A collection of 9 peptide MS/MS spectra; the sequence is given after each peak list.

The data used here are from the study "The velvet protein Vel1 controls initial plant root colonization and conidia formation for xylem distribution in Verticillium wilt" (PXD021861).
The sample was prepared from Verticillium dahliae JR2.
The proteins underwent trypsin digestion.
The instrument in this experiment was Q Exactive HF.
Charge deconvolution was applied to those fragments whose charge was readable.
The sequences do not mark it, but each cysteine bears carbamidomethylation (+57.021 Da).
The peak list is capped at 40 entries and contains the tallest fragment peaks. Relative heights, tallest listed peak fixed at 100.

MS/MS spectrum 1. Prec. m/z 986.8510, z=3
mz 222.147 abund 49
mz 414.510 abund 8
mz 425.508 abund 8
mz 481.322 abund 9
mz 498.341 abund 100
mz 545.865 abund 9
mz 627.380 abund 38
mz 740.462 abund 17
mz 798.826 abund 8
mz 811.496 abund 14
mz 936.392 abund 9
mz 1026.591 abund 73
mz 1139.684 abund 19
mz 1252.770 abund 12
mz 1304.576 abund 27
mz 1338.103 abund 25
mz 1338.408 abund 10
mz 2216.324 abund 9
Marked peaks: y4 (498.341), y5 +E (627.380), y6 +L (740.462), y7 +A (811.496), y9 +SQ (1026.591), y10 +L (1139.684), y11 +L (1252.770), b11 (1304.576), y4-NH3 (481.322)
Putative peptide: ENFHTVFDTNVIGTMLLSQALEPLLR (90%)
Formula: C133H212N34O40S | Mass error: -0.3 ppm | Explained intensity: 70% | Bond coverage: 8 of 25 | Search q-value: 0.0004 | Protein match: Short chain dehydrogenase (BJF96_g10302, A0AA45AH17) | Location: 105-130

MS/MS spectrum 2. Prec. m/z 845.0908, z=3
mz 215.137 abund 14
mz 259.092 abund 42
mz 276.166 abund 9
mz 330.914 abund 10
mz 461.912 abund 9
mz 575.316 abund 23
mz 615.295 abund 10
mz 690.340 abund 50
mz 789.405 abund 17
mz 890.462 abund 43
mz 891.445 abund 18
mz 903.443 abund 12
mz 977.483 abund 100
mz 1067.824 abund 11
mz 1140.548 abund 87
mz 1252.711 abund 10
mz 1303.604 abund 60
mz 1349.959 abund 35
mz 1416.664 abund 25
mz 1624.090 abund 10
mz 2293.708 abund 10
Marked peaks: y2 +TR (276.166), y5 +EAV (575.316), y6 +D (690.340), y7 +V (789.405), y8 +T (890.462), y9 +S (977.483), y10 +Y (1140.548), y11 +Y (1303.604), b2 +EE (259.092), b8 (903.443), internal-TI (215.137)
Putative peptide: EEIFGPVMTILYYSTVDEAVTR (90%)
Formula: C115H177N25O37S | Mass error: +1.9 ppm | Explained intensity: 75% | Bond coverage: 10 of 21 | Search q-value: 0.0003 | Protein match: aldehyde dehydrogenase (NAD(+)) (BJF96_g7312, A0A2J8DZ44) | Location: 396-417

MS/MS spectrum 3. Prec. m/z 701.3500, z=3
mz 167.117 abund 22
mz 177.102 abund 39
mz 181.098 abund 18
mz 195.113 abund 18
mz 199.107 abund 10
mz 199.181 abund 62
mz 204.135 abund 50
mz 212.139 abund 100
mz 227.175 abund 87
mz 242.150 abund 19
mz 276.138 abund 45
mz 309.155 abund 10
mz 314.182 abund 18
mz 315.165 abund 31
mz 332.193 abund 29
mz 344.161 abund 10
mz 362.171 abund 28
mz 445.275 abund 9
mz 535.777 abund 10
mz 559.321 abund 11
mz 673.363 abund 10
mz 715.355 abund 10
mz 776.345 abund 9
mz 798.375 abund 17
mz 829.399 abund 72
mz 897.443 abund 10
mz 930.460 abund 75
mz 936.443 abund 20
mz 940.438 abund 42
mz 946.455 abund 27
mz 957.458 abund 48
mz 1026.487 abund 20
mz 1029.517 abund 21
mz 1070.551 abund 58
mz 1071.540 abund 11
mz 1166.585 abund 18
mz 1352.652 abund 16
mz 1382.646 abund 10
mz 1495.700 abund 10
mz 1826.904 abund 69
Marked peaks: y2 +GK (204.135), y3 +Q (332.193), y4 +L (445.275), y5 +N (559.321), y6 +N (673.363), y8 +EQ (930.460), y9 +V (1029.517), y10 +H (1166.585), y12 +AD (1352.652), y16 (1826.904), b2 +KM[Oxidation] (276.138), b8 (936.443), b12^2 (715.355), b14^2 +NN (829.399), y3-H2O (314.182), y3-NH3 (315.165), b2-CH4SO (212.139), internal-PT-H2O (181.098), internal-PT (199.107), internal-LQ (242.150), internal-PTY-H2O (344.161), internal-PTY (362.171)
Putative peptide: KM[Oxidation]PTYLADHVEQNNLQGK (99%)
Formula: C90H144N26O30S | Mass error: +0.9 ppm | Explained intensity: 58% | Bond coverage: 10 of 17 | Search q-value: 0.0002 | Protein match: Acetyl-CoA hydrolase (BJF96_g8443, A0A2J8D1F5) | Location: 52-69

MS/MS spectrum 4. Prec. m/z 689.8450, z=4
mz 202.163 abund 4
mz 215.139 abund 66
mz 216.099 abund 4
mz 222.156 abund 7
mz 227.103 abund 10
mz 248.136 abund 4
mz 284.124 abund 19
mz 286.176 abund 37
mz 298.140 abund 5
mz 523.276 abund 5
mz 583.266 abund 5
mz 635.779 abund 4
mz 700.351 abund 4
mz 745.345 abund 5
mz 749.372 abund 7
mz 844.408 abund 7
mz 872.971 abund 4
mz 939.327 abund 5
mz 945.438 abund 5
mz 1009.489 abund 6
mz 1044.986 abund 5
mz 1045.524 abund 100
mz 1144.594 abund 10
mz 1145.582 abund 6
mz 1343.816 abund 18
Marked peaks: y7 (749.372), y10 +PAQ (1045.524), y10^2 (523.276), y11 +V (1144.594), y19^2 (1009.489), b2 +TL (215.139), b3 +A (286.176), internal-QS (216.099), internal-PE (227.103), internal-GPE (284.124), internal-PEA (298.140), internal-PTQHHV (700.351)
Putative peptide: TLAVGPEAEGSPTQHHVPAQSTQSAQK (90%)
Formula: C116H186N36O42 | Mass error: -0.6 ppm | Explained intensity: 77% | Bond coverage: 6 of 26 | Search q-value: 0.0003 | Protein match: Uncharacterized protein (BJF96_g9467, A0AA45AH65) | Location: 896-922

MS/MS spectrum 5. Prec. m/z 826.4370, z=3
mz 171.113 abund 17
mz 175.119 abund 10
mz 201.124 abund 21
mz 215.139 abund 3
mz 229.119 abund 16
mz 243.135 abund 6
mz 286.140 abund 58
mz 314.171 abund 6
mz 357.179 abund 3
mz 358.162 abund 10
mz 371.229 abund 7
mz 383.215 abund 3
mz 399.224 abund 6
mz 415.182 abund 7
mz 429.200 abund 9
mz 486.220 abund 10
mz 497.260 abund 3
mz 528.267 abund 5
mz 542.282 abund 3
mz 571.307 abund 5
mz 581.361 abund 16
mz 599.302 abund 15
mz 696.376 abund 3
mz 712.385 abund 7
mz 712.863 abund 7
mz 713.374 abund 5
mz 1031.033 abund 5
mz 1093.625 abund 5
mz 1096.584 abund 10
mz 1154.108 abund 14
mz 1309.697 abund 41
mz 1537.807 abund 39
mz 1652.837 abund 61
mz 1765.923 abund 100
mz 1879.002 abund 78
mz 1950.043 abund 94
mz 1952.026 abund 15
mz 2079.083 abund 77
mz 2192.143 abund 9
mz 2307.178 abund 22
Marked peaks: y1 +R (175.119), y3 +HA (383.215), y6 +DVV (696.376), y9 +QLR (1093.625), y11 +SE (1309.697), y12^2 +D (712.863), y13 +L (1537.807), y14 +D (1652.837), y15 +L (1765.923), y16 +L (1879.002), y17 +A (1950.043), y18 +E (2079.083), y19^2 +L (1096.584), y20 +D (2307.178), y20^2 (1154.108), b2 +GI (171.113), b3 +D (286.140), b4 +L (399.224), b5 +E (528.267), b6 +A (599.302), b7 +L (712.385), y18-H2O^2 (1031.033), a4 (371.229), a6 (571.307), internal-ID-CO (201.124), internal-LE-CO (215.139), internal-ID (229.119), internal-LE (243.135), internal-LEA (314.171), internal-DLE (358.162), internal-DLEA (429.200)
Putative peptide: GIDLEALLDLDSEQLRDVVHAR (99%)
Formula: C106H177N31O37 | Mass error: -1.2 ppm | Explained intensity: 92% | Bond coverage: 14 of 21 | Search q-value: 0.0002 | Protein match: 40S ribosomal protein S15 (BJF96_g7752, A0A2J8ES41) | Location: 27-48

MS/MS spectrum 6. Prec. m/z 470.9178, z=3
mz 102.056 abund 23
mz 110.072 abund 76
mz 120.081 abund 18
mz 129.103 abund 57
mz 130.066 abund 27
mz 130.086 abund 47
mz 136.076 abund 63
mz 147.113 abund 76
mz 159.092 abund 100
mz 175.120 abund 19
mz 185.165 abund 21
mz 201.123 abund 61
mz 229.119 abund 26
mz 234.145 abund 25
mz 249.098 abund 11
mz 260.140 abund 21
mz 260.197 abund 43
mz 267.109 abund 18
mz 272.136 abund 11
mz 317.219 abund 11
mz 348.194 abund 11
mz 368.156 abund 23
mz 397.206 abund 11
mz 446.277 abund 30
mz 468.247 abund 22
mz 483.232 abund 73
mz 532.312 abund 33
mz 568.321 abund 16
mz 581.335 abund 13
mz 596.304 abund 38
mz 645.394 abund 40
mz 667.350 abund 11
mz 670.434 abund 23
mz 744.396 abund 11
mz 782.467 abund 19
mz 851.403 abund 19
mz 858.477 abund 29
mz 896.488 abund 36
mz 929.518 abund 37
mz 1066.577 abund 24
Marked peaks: y1 +K (147.113), y2 +S (234.145), y3 +Y (397.206), y4 +A (468.247), y5 +I (581.335), y6 +Y (744.396), y9^3 +NLA (348.194), b2 +RD (272.136), b4 +PN (483.232), b6 +LA (667.350), y1-H2O (129.103), y1-NH3 (130.086), immonium Y (136.076)
Putative peptide: RDPNLAYIAYSK (99%)
Formula: C64H99N17O19 | Mass error: +0.9 ppm | Explained intensity: 34% | Bond coverage: 9 of 11 | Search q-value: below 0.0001 | Protein match: Clathrin heavy chain (BJF96_g10103, A0A2J8E1J3) | Location: 919-930

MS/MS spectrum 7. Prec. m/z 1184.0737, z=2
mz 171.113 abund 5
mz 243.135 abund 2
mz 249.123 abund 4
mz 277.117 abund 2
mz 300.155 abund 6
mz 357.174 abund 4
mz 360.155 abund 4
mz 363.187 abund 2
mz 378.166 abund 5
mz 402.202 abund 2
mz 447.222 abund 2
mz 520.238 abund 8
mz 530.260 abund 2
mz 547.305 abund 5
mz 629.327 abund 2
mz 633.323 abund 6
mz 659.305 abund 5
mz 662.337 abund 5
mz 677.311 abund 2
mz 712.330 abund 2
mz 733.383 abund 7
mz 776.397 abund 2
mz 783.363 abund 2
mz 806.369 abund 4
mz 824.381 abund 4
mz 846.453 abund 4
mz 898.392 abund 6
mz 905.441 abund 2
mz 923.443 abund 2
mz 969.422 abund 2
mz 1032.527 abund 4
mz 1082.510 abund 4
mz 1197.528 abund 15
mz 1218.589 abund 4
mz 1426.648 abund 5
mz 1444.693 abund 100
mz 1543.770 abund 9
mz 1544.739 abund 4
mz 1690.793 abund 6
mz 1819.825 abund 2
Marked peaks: y3 +DTK (363.187), y5 +AI (547.305), y6 +D (662.337), y7 +A (733.383), y8 +L (846.453), y9 +W (1032.527), y11 +GE (1218.589), y13 +PE (1444.693), y14 +V (1543.770), b2 +GL (171.113), b3 +E (300.155), b4 +F (447.222), b6 +TE (677.311), b7 +F (824.381), b8 +V (923.443), b5-H2O (530.260), b6-H2O (659.305), b7-H2O (806.369), b8-H2O (905.441), internal-LE (243.135), internal-FT (249.123), internal-EF (277.117), internal-EFT-H2O (360.155), internal-EFT (378.166), internal-PEGEWL (712.330)
Putative peptide: GLEFTEFVPEGEWLADAIDTK (99%)
Formula: C109H159N23O36 | Mass error: +0.4 ppm | Explained intensity: 73% | Bond coverage: 13 of 20 | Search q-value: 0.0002

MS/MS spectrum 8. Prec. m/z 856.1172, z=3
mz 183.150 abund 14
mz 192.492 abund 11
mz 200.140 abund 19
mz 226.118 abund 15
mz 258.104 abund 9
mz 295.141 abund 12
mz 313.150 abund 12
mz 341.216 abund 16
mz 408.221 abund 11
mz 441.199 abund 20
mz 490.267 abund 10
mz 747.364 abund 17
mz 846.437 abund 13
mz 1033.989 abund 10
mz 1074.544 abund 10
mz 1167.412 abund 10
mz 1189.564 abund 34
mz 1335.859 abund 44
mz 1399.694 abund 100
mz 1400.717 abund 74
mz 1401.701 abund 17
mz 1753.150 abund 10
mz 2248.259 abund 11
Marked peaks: y4 (490.267), y6 +QE (747.364), y7 +V (846.437), y9 +DL (1074.544), y10 +D (1189.564), y12 +PI (1399.694), b3 +NLL (341.216), a2 (200.140), internal-PQ (226.118), internal-PQS-H2O (295.141), internal-PQS (313.150), internal-PIDD (441.199)
Putative peptide: NLLSTVNPQSIPIDDLVQEVESR (90%)
Formula: C110H184N30O40 | Mass error: +0.5 ppm | Explained intensity: 55% | Bond coverage: 7 of 22 | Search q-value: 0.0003 | Protein match: Clathrin heavy chain (BJF96_g10103, A0A2J8E1J3) | Location: 837-859

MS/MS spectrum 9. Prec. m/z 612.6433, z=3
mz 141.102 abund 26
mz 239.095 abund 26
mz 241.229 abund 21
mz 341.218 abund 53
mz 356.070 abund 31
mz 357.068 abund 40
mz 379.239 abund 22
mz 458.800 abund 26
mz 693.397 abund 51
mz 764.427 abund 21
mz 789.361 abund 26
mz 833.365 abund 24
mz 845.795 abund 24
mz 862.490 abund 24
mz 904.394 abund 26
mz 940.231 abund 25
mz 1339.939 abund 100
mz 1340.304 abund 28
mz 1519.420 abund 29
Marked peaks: y3 +PPK (341.218), y7 (693.397), y8 +A (764.427), b8 (833.365), b9 +A (904.394)
Putative peptide: KSQGSDTEAAPAPPSAPPK (90%)
Formula: C78H126N22O29 | Mass error: +1.1 ppm | Explained intensity: 28% | Bond coverage: 5 of 18 | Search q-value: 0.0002